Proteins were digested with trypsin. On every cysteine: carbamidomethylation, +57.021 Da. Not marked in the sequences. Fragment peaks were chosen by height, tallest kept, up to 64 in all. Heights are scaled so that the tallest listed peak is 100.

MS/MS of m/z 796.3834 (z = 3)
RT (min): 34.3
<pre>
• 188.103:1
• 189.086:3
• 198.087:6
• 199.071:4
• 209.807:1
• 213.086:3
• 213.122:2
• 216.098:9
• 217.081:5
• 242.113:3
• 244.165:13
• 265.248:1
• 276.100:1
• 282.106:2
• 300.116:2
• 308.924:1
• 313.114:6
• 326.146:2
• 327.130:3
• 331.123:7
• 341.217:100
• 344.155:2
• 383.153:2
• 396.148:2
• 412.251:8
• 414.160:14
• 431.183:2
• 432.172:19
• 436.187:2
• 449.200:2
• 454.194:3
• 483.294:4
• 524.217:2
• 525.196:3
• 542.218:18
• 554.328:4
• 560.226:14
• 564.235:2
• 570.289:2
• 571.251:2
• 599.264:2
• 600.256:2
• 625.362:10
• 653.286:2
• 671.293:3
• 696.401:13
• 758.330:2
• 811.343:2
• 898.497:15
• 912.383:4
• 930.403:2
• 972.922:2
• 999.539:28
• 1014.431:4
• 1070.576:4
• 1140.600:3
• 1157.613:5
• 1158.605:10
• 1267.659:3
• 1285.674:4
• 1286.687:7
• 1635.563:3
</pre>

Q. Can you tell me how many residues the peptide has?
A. Number of residues: 26.

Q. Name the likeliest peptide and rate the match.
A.
#1 DTNTQPDSTAAGASATTTAAAAAPPK 99%

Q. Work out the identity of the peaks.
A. 188.103 [int(TN-CO)], 189.086 [a2], 198.087 [int(TN-H2O)], 199.071 [b2-H2O], 213.086 [int(PD)], 216.098 [int(TN)], 217.081 [b2], 244.165 [y2], 282.106 [int(PDS-H2O)], 300.116 [int(PDS)], 313.114 [b3-H2O], 326.146 [int(NTQ-H2O)], 331.123 [b3], 341.217 [y3], 344.155 [int(NTQ)], 412.251 [y4], 414.160 [b4-H2O], 432.172 [b4], 483.294 [y5], 542.218 [b5-H2O], 554.328 [y6], 560.226 [b5], 625.362 [y7], 696.401 [y8], 898.497 [y10], 999.539 [y11], 1070.576 [y12], 1140.600 [y13-NH3], 1157.613 [y13], 1267.659 [y15-H2O], 1285.674 [y15]

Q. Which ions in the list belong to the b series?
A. b2, b3, b4 and b5.